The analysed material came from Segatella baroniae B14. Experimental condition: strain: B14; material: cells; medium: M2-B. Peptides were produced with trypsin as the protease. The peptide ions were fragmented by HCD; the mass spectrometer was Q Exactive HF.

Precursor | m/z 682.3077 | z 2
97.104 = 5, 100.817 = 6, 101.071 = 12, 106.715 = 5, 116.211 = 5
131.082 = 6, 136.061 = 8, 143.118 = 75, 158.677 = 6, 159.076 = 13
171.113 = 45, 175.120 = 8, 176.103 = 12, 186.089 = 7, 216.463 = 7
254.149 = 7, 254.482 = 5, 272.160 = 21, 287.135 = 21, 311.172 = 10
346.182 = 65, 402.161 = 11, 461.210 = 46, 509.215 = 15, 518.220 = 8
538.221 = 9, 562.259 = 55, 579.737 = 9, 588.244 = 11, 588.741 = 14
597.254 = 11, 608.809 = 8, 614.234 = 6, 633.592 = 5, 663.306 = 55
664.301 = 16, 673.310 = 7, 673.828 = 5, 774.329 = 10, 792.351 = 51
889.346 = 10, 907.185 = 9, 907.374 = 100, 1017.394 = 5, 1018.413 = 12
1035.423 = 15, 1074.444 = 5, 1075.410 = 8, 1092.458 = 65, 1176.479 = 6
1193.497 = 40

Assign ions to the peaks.
y1: 175.120
y3: 346.182
y4: 461.210
y5: 562.259
y6: 663.306
y7: 792.351
y8: 907.374
y9: 1035.423
y9^2: 518.220
y10: 1092.458
y11: 1193.497
y11^2: 597.254
b2: 171.113
b3: 272.160
y7-H2O: 774.329
y9-H2O^2: 509.215
y10-H2O: 1074.444
y10-NH3^2: 538.221
y11-NH3: 1176.479
y11-H2O^2: 588.244
y11-NH3^2: 588.741
b3-H2O: 254.149
b4-H2O: 311.172
a2: 143.118
precursor-H2O^2: 673.310
internal TG-CO: 131.082
internal TG: 159.076
internal GQ: 186.089
internal TGQ: 287.135
internal TGQD: 402.161
Q immonium: 101.071

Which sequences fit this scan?
  GITGQDETTDGNR: almost certain, 99%

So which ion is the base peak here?
The m/z 907.374 peak is y8, meaning the last 8 residues (DETTDGNR), charge 1+.

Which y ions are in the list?
y1, y3, y4, y5, y6, y7, y8, y9, y10 and y11.

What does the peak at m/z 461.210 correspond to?
At m/z 461.210 the ion is y4, which denotes the last 4 residues (DGNR), charge 1+.